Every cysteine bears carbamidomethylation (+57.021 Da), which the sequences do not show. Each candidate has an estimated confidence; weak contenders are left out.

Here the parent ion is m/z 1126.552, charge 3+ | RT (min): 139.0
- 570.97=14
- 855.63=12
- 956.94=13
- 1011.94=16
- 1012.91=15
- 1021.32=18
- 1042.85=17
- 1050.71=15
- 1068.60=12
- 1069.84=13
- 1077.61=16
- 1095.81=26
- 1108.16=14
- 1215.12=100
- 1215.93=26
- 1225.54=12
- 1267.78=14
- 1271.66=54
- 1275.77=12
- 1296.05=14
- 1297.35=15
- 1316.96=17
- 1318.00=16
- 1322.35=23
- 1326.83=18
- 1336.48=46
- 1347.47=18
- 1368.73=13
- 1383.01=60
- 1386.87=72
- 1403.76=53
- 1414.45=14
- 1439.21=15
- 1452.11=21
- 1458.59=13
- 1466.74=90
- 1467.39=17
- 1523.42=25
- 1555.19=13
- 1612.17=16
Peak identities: 570.97 y9++ | 956.94 y16++ | 1021.32 y17++ | 1077.61 y18++ | 1215.12 y20++ | 1271.66 y21++ | 1336.48 y22++ | 1386.87 y23++ | 1466.74 y24++ | 1523.42 y25++ | 1068.60 y18-H2O++ or a9
Top candidate: MSNLCTEIFQLQETSIINDYGIEDEIK[Label:13C(6)15N(2)]R[Label:13C(6)15N(4)], 90%
Mods: a heavy SILAC label on K27 and a heavy SILAC label on R28
Molecular formula: C132[13C]12H231N31[15N]6O51S2
Share of listed intensity explained: 46%
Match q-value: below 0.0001
Species: Staphylococcus aureus
Observed mass: 3376.634 Da

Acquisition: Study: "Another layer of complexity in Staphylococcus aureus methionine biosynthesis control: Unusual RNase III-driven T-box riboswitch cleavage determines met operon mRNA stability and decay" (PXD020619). The sample under study is from Staphylococcus aureus subsp. aureus str. Newman. Enzyme used for proteolysis: trypsin. The peptide ions were fragmented by CID. Low-resolution MS/MS; allow 0.5 m/z on fragment masses.